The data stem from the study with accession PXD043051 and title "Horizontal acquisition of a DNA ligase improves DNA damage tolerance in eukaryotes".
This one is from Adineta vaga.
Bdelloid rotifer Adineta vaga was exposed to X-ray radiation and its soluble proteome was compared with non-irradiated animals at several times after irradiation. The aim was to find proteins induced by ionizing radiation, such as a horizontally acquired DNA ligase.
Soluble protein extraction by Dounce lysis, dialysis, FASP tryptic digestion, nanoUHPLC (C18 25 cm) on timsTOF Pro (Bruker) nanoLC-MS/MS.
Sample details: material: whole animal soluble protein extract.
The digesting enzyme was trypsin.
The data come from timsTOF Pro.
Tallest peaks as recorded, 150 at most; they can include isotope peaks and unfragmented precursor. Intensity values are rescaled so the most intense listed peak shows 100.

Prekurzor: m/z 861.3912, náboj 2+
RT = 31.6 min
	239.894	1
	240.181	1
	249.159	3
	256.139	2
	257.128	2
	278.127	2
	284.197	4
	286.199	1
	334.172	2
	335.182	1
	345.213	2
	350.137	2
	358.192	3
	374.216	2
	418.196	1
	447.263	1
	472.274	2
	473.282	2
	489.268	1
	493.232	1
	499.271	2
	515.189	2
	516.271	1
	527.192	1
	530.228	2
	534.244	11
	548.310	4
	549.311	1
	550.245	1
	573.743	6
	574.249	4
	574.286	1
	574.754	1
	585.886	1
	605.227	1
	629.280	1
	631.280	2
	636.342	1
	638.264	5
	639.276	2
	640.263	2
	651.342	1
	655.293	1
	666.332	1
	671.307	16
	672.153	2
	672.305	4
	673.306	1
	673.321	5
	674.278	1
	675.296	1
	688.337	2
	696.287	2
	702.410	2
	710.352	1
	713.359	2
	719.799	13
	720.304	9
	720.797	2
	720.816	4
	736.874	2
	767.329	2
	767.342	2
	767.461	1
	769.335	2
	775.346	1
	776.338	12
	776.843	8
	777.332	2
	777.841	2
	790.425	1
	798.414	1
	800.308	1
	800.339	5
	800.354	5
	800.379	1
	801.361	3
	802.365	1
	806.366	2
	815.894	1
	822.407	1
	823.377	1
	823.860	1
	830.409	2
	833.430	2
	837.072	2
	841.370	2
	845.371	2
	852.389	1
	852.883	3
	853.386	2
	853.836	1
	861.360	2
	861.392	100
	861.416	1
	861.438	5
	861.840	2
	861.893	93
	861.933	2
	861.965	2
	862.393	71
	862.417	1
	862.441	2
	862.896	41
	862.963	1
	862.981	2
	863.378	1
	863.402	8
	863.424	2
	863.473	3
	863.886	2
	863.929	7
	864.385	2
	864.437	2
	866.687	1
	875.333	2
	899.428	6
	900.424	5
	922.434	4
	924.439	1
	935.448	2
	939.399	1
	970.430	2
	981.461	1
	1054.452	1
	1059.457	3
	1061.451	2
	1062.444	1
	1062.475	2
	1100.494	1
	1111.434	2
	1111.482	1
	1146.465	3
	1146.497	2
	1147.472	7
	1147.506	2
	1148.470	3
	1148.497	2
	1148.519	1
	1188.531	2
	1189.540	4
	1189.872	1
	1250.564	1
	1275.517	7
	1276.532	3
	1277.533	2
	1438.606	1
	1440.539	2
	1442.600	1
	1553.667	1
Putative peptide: GLLYESC[+57.0215]VEHC[+57.0215]QAR
How sure: 99%
Molecular formula: C71H112N22O24S2
Calculated monoisotopic mass: 1720.7661 Da
Precursor error: +1.0 ppm
Share of listed intensity explained: 38%
Cleavages seen: 10 of 13
Observed mass: 1720.768 Da
Fragment assignments: [(861.392, "p++"), (671.307, "y5+"), (719.799, "y11++"), (776.338, "y12++"), (534.244, "y4+"), (720.304, "y11++ isotope"), (776.843, "y12++ isotope"), (1275.517, "y10+"), (573.743, "y9++"), (899.428, "y7+"), (638.264, "y10++"), (900.424, "y7+ isotope"), (800.354, "y6+"), (672.305, "y5+ isotope"), (284.197, "b3+"), (922.434, "b8+"), (574.249, "y9++ isotope"), (852.883, "p-NH3++"), (1146.465, "y9+"), (801.361, "y6+ isotope"), (1059.457, "y8+"), (530.228, "y8++"), (853.386, "p-NH3++ isotope"), (1188.531, "b10+"), (767.329, "y12-H2O++"), (374.216, "y3+"), (823.860, "y13-H2O++"), (574.754, "y9++ 2nd isotope"), (1438.606, "y11+"), (823.377, "b7+"), (852.389, "p-H2O++"), (802.365, "y6+ 2nd isotope"), (673.306, "y5+ 2nd isotope"), (493.232, "internal LYES"), (447.263, "b4+")]